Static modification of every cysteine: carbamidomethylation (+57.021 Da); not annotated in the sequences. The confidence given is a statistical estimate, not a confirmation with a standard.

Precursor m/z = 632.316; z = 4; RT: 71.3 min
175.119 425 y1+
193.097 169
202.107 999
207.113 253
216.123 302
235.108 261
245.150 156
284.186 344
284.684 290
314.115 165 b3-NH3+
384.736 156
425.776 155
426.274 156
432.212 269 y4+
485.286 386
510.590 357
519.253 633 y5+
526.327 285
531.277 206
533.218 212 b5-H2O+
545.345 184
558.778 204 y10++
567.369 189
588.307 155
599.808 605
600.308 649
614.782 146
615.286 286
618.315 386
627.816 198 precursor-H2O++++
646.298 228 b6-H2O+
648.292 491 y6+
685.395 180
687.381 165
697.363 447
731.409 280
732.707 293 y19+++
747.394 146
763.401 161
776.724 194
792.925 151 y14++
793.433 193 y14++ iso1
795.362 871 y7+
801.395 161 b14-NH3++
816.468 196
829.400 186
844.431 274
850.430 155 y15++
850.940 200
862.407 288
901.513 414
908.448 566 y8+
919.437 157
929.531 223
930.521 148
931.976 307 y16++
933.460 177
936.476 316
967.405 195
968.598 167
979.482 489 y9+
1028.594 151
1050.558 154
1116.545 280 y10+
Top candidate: QAMGYIYDKQLVHALFESGAER [almost certain, 99%]
Intensity explained: 35%
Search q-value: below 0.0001
Protein: Large ribosomal subunit protein bL17c (Esi_0063_0061, D7G590)
Residues: 130-151
Observed mass: 2525.235 Da
Order taken from the database: Q1-M3, G4-I6, K9-V12, G19-E21

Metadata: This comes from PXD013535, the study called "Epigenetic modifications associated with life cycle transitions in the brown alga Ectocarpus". Source organism: Ectocarpus siliculosus. Experimental condition: strain: Ec32; material: histones from isolated nuclei; extract: acid-extracted histones, SDS-PAGE gel band, protease digest. The protease here was trypsin. Acquisition: HCD on Q Exactive HF-X.